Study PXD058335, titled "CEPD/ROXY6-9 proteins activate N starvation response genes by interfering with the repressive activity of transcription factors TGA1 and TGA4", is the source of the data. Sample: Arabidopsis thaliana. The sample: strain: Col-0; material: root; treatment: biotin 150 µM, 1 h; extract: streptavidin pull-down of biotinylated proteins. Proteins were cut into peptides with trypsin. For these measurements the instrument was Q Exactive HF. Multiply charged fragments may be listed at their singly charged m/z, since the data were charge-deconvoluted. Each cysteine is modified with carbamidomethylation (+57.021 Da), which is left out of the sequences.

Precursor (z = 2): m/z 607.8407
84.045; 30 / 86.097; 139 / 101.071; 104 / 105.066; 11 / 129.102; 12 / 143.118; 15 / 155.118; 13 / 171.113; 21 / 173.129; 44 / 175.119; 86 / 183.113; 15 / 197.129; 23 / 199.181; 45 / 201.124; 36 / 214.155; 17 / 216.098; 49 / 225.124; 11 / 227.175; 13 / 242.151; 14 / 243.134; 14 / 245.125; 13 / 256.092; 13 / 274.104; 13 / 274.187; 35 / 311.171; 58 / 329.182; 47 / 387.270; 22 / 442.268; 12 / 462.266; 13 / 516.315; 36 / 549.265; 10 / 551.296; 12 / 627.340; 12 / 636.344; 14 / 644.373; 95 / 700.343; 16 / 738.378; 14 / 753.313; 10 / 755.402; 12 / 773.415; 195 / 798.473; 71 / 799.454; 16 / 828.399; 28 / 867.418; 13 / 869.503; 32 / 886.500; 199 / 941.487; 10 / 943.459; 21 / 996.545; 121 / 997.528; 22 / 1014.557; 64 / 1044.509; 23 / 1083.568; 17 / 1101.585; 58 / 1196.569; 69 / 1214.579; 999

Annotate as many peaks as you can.
E-H2O immonium at 84.045 | L/I immonium at 86.097 | Q immonium at 101.071 | a2 at 173.129 | y1 at 175.119 | b2-H2O at 183.113 | b2 at 201.124 | int QL-CO at 214.155 | int SQ at 216.098 | int LE-H2O at 225.124 | int QL at 242.151 | int LE at 243.134 | y2 at 274.187 | b3-H2O at 311.171 | b3 at 329.182 | y3 at 387.270 | b4 at 442.268 | y4 at 516.315 | y9(2+) at 551.296 | y5-NH3 at 627.340 | y5 at 644.373 | y6-H2O at 755.402 | y6 at 773.415 | y7 at 886.500 | b8 at 941.487 | y8-H2O at 996.545 | y8-NH3 at 997.528 | y8 at 1014.557 | y9 at 1101.585

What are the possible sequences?
- LSQLEQELVR: 99%

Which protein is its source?
Transcription factor TGA3 (TGA3, Q39234), residues 131 to 140; number of other genes with the same peptide: 4.

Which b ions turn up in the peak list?
b2, b3, b4 and b8.

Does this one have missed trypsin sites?
No missed sites.